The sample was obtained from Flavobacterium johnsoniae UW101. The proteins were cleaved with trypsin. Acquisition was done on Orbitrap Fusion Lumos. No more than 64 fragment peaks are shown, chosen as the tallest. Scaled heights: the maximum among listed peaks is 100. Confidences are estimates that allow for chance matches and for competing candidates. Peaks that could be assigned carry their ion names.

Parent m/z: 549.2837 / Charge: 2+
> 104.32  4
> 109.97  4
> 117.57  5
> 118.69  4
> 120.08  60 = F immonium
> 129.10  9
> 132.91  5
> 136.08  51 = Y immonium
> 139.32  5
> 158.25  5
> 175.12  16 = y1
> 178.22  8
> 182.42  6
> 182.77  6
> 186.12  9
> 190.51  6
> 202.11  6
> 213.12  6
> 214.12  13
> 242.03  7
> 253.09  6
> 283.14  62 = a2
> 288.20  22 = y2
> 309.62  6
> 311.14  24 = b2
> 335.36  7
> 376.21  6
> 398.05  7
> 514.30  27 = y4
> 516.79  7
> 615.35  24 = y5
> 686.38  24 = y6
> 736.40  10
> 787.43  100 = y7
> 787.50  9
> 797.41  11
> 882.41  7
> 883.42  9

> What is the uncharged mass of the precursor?
1096.553 Da = 2 × (m/z − 1.00728).

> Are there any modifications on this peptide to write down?
The answer is no.

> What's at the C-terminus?
Arginine, written R.

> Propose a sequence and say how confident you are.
{"FYTATPEIR": "99%"}

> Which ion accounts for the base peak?
m/z 787.43: y7, the last 7 residues (TATPEIR), charge 1+.

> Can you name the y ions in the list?
y1, y2, y4, y5, y6 and y7.

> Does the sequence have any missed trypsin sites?
No, none.

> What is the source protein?
DUF3575 domain-containing protein (Fjoh_3440, A5FEB5), residues 68 to 76.